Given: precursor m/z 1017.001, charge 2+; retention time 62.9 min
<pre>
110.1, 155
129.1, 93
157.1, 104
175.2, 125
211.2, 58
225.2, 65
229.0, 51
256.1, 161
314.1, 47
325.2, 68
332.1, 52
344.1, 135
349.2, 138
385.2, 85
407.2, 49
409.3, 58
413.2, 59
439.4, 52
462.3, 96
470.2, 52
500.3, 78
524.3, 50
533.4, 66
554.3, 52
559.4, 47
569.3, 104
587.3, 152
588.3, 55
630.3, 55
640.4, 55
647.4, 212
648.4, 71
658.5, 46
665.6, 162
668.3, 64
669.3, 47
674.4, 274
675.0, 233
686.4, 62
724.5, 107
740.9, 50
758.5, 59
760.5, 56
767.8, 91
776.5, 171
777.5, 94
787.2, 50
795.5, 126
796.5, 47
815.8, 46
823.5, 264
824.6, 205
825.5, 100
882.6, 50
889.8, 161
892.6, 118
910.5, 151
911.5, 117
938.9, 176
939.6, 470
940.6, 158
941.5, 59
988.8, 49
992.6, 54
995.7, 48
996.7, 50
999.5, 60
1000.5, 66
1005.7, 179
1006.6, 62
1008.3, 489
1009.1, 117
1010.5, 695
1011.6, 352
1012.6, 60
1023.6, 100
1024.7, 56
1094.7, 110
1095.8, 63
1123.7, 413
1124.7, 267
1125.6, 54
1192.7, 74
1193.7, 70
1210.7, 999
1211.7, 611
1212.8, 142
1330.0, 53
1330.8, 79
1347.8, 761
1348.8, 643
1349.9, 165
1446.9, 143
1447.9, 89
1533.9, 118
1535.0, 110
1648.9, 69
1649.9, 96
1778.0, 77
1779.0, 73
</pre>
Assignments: {"175.2": "y1 +R", "349.2": "y3 +SS", "462.3": "y4 +L", "533.4": "y5 +A", "647.4": "y6 +N", "776.5": "y7 +E", "939.6": "y8 +Y", "1010.5": "y9 +A", "1123.7": "y10 +I", "1210.7": "y11 +S", "1347.8": "y12 +H", "674.4": "y12++", "1446.9": "y13 +V", "1533.9": "y14 +S", "767.8": "y14++", "1648.9": "y15 +D", "1778.0": "y16 +E", "889.8": "y16++", "938.9": "y17++ +V", "988.8": "y18++ +V", "157.1": "b2 +GV", "256.1": "b3 +V", "385.2": "b4 +E", "500.3": "b5 +D", "587.3": "b6 +S", "686.4": "b7 +V", "823.5": "b8 +H", "910.5": "b9 +S", "1023.6": "b10 +I", "1094.7": "b11 +A", "332.1": "y3-NH3", "630.3": "y6-NH3", "992.6": "y9-H2O", "1192.7": "y11-H2O", "1330.8": "y12-NH3", "665.6": "y12-H2O++", "569.3": "b6-H2O", "668.3": "b7-H2O", "892.6": "b9-H2O", "1005.7": "b10-H2O", "129.1": "a2", "559.4": "a6", "658.5": "a7", "795.5": "a8", "882.6": "a9", "995.7": "a10", "1008.3": "precursor-H2O++", "110.1": "imm H", "588.3": "b6 13C", "648.4": "y6 13C", "777.5": "y7 13C", "940.6": "y8 13C", "1011.6": "y9 13C", "1024.7": "b10 13C", "1095.8": "b11 13C", "1124.7": "y10 13C", "1211.7": "y11 13C", "1348.8": "y12 13C", "1447.9": "y13 13C", "1535.0": "y14 13C", "1779.0": "y16 13C"}
Proposed peptides:
- GVVEDSVHSIAYENALSSR - 0.99
Bond coverage: 17 of 18 | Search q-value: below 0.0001 | Species: Toxoplasma gondii | Order not fixed by the main ion series: none

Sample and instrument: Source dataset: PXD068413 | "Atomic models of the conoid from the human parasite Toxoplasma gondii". The sample was obtained from Toxoplasma gondii. Proteins were proteolysed with trypsin. For these measurements the instrument was Orbitrap Eclipse. Fragment tolerance: 0.5 m/z.